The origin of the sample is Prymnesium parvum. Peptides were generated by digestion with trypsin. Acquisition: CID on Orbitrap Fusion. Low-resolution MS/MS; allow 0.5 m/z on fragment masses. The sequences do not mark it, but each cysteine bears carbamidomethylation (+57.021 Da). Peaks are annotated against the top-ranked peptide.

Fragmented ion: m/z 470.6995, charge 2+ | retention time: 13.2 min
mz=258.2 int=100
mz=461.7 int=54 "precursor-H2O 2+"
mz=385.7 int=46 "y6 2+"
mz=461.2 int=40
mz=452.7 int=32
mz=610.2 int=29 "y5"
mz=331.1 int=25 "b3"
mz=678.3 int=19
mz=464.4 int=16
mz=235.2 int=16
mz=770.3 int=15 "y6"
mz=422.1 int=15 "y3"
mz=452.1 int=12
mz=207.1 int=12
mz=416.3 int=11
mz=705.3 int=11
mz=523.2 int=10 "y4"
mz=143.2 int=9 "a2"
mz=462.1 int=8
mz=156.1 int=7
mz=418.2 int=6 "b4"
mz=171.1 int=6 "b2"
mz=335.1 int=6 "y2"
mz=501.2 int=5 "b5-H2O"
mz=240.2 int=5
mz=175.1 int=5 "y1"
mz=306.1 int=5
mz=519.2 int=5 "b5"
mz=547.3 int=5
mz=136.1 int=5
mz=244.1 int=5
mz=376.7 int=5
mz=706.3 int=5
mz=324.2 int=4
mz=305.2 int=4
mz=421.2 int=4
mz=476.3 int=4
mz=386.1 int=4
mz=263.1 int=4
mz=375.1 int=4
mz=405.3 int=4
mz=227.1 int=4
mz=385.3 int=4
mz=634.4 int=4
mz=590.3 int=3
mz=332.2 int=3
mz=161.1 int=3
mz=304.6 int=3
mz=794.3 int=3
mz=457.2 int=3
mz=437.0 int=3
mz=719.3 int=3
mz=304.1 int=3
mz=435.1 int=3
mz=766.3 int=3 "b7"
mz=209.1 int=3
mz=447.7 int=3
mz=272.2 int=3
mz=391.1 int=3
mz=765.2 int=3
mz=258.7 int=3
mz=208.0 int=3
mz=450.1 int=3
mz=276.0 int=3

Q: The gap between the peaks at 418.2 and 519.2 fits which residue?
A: The gap is 101.0, which matches threonine (T), residue mass 101.0.

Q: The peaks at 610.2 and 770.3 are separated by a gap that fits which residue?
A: That is a gap of 160.1, so it matches cysteine (C) with carbamidomethylation (residue mass 160.0).

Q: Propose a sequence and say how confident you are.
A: {"GLCSTSCR": "99%"}

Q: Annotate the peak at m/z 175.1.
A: The signal at m/z 175.1 corresponds to y1, namely the last residue (R), charge 1+.